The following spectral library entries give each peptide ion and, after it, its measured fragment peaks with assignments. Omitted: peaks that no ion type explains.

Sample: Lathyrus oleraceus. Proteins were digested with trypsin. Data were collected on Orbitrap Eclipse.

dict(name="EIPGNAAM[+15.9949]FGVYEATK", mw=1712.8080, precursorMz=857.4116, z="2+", peaks=[
    (129.102,3,"y1-H2O"),
    (130.085,2,"y1-NH3"),
    (136.075,2,"imm(Y)"),
    (147.112,4,"y1"),
    (155.081,3,"int(PG)"),
    (215.139,15,"a2"),
    (225.123,1,"b2-H2O"),
    (243.134,2,"b2"),
    (248.160,7,"y2"),
    (269.124,13,"int(PGN)"),
    (293.113,1,"int(YE)"),
    (319.197,6,"y3"),
    (340.161,11,"int(PGNA)"),
    (411.198,5,"int(PGNAA)"),
    (448.240,4,"y4"),
    (558.233,3,"int(PGNAAM[+15.9949])"),
    (564.276,2,"b6-H2O"),
    (611.304,9,"y5"),
    (704.349,22,"y14-CH4SO++"),
    (710.376,2,"y6"),
    (727.342,6,"y14-H2O++"),
    (727.835,9,"y14-NH3++"),
    (736.349,100,"y14++"),
    (767.393,13,"y7"),
    (914.461,15,"y8"),
    (997.496,8,"y9-CH4SO"),
    (1061.498,12,"y9"),
    (1068.535,9,"y10-CH4SO"),
    (1132.532,15,"y10"),
    (1139.573,4,"y11-CH4SO"),
    (1203.572,6,"y11"),
    (1253.615,1,"y12-CH4SO"),
    (1310.643,2,"y13-CH4SO"),
    (1317.613,3,"y12"),
    (1374.637,5,"y13"),
    (1407.684,4,"y14-CH4SO"),
    (1471.684,6,"y14")
])
P(correct): 0.99

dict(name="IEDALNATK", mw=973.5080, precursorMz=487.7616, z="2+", peaks=[
    (84.044,21,"imm(E-H2O)"),
    (84.081,15,"imm(K-NH3)"),
    (86.096,20,"imm(L/I)"),
    (129.102,19,"y1-H2O"),
    (130.086,10,"y1-NH3"),
    (147.113,16,"y1"),
    (215.139,100,"a2"),
    (228.134,4,"int(LN)"),
    (243.134,21,"b2"),
    (248.161,11,"y2"),
    (299.171,4,"int(ALN)"),
    (300.156,5,"int(DAL)"),
    (319.198,12,"y3"),
    (358.163,6,"b3"),
    (414.199,6,"int(DALN)"),
    (416.213,5,"y4-NH3"),
    (433.241,21,"y4"),
    (546.324,13,"y5"),
    (617.363,23,"y6"),
    (714.381,7,"y7-H2O"),
    (715.363,4,"y7-NH3"),
    (732.389,94,"y7"),
    (843.420,5,"y8-H2O"),
    (861.437,7,"y8")
])
P(correct): 0.99

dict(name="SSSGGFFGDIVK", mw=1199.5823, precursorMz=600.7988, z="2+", peaks=[
    (86.096,4,"imm(L/I)"),
    (117.066,5,"int(SG-CO)"),
    (120.081,30,"imm(F)"),
    (129.102,10,"y1-H2O"),
    (130.086,10,"y1-NH3"),
    (145.061,8,"int(SG)"),
    (147.076,46,"a2"),
    (147.113,21,"y1"),
    (157.061,20,"b2-H2O"),
    (175.071,29,"b2"),
    (184.072,14,"int(SGG-H2O)"),
    (202.082,9,"int(SGG)"),
    (244.093,18,"b3-H2O"),
    (246.181,19,"y2"),
    (286.141,4,"int(GDI)"),
    (301.115,8,"b4-H2O"),
    (320.125,10,"int(FGD)"),
    (349.151,8,"int(SGGF)"),
    (358.136,5,"b5-H2O"),
    (359.266,16,"y3"),
    (385.209,4,"int(GDIV)"),
    (413.230,6,"y7++"),
    (433.208,7,"int(FGDI)"),
    (467.194,6,"int(FFGD)"),
    (474.292,7,"y4"),
    (504.762,19,"y10-H2O++"),
    (531.314,58,"y5"),
    (678.382,100,"y6"),
    (825.449,50,"y7"),
    (882.471,54,"y8"),
    (939.492,84,"y9"),
    (1008.514,5,"y10-H2O"),
    (1026.525,74,"y10")
])
P(correct): 0.99

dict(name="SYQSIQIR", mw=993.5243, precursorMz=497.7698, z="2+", peaks=[
    (84.044,18,"imm(Q-NH3)"),
    (86.096,14,"imm(L/I)"),
    (101.071,11,"imm(Q)"),
    (136.076,26,"imm(Y)"),
    (158.091,2,"y1-NH3"),
    (173.129,2,"int(SI-CO)"),
    (175.119,14,"y1"),
    (198.087,2,"int(QS-H2O)"),
    (201.123,2,"int(SI)"),
    (216.097,1,"int(QS)"),
    (223.108,100,"a2"),
    (251.102,10,"b2"),
    (271.175,2,"y2-NH3"),
    (288.203,9,"y2"),
    (292.130,4,"int(YQ)"),
    (329.183,3,"int(QSI)"),
    (363.717,22,"y6-H2O++"),
    (364.208,2,"y6-NH3++"),
    (379.161,2,"b3"),
    (398.253,1,"y3-H2O"),
    (399.235,4,"y3-NH3"),
    (416.262,15,"y3"),
    (448.183,2,"b4-H2O"),
    (466.194,2,"b4"),
    (529.346,13,"y4"),
    (616.378,67,"y5"),
    (726.427,7,"y6-H2O"),
    (727.409,16,"y6-NH3"),
    (744.436,74,"y6")
])
P(correct): 0.99

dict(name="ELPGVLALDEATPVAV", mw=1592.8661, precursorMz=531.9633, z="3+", peaks=[
    (118.086,66,"y1"),
    (171.112,10,"y2-H2O"),
    (189.123,95,"y2"),
    (215.139,100,"a2"),
    (225.123,9,"b2-H2O"),
    (243.133,15,"b2"),
    (254.150,46,"int(PGV)"),
    (268.165,49,"int(LPG)"),
    (298.176,15,"int(TPV)"),
    (300.156,8,"int(ALD)"),
    (316.114,15,"int(DEA)"),
    (367.234,44,"y4-H2O"),
    (369.213,14,"int(ATPV)"),
    (379.197,8,"b4-H2O"),
    (385.245,66,"y4"),
    (417.161,13,"int(DEAT)"),
    (438.272,58,"int(PGVLA)"),
    (468.281,10,"y5-H2O"),
    (478.267,44,"b5-H2O"),
    (496.277,41,"b5"),
    (551.355,43,"int(PGVLAL)"),
    (591.352,23,"b6-H2O"),
    (609.360,32,"b6"),
    (652.404,14,"a7"),
    (662.385,21,"b7-H2O"),
    (680.398,52,"b7"),
    (793.485,8,"b8"),
    (967.510,42,"y10-H2O"),
    (1037.560,11,"b10"),
    (1191.618,15,"b12-H2O"),
    (1209.627,9,"b12")
])
P(correct): 0.99